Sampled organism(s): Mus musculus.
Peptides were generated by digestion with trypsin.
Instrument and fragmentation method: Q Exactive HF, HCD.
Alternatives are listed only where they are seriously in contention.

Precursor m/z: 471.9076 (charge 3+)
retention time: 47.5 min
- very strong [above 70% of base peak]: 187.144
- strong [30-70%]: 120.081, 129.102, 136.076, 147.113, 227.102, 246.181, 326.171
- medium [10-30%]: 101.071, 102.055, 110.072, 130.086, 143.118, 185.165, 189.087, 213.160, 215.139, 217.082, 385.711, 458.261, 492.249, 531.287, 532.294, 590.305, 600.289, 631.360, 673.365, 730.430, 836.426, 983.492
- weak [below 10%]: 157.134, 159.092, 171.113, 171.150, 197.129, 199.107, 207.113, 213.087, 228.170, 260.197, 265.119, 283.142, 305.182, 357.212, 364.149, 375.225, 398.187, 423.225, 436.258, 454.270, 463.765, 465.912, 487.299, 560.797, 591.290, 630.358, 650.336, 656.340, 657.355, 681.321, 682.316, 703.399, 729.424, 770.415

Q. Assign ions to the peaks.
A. [(147.113, "y1 +K"), (305.182, "y3 +SA"), (673.365, "y6 +PRD"), (836.426, "y7 +Y"), (983.492, "y8 +F"), (492.249, "y8++"), (600.289, "y10++ +SE"), (215.139, "b2 +TL"), (129.102, "y1-H2O"), (130.086, "y1-NH3"), (656.340, "y6-NH3"), (197.129, "b2-H2O"), (187.144, "a2"), (364.149, "int. SEF"), (102.055, "immonium E"), (120.081, "immonium F"), (136.076, "immonium Y")]

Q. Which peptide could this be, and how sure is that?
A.
- TLSEFYPRDSAK: 99%

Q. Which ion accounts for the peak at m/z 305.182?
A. That's y3 at m/z 305.182, in other words the last 3 residues (SAK), charge 1+.